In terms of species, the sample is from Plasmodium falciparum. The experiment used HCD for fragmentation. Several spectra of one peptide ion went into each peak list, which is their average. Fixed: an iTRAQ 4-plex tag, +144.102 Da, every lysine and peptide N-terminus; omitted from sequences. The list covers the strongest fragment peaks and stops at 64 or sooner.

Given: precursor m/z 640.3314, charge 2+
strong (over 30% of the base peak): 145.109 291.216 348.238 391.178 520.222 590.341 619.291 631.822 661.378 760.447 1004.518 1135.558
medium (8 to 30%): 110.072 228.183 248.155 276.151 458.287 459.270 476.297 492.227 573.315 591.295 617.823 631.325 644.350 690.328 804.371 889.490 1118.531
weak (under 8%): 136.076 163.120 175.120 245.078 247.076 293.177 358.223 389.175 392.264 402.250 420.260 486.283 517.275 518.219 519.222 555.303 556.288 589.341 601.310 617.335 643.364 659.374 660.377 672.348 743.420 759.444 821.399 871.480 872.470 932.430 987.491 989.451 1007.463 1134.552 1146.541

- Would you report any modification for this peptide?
  Modifications to report: none.

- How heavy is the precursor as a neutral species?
  Multiplying (m/z − 1.00728) by 2 gives a neutral mass of 1278.648 Da.

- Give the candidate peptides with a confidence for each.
  1) MDEVANQGK (0.99)

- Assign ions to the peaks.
  b3 = 520.222, y5 = 661.378, b2 = 391.178, y2 = 348.238, whole tag = 145.109, y1 = 291.216, b4 = 619.291, y4 = 590.341, parent-NH3++ = 631.822, y8 = 1004.518, y6 = 760.447, y3 = 476.297, b5 = 690.328, y7 = 889.490, y3-NH3 = 459.270, b1 = 276.151, a3 = 492.227, a1 = 248.155, parent-H2O++ = 631.325, a4 = 591.295, b6 = 804.371, y5-NH3 = 644.350, y4-NH3 = 573.315, y3-H2O = 458.287, y7-H2O = 871.480, y8-NH3 = 987.491, b7 = 932.430, y7-NH3 = 872.470, y6-NH3 = 743.420, internal DE = 245.078, b8 = 989.451

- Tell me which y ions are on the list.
  y1, y2, y3, y4, y5, y6, y7 and y8.

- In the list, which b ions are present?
  b1, b2, b3, b4, b5, b6, b7 and b8.

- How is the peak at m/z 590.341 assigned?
  Ion: y4. m/z: 590.341. Corresponds to the last 4 residues (NQGK), charge 1+.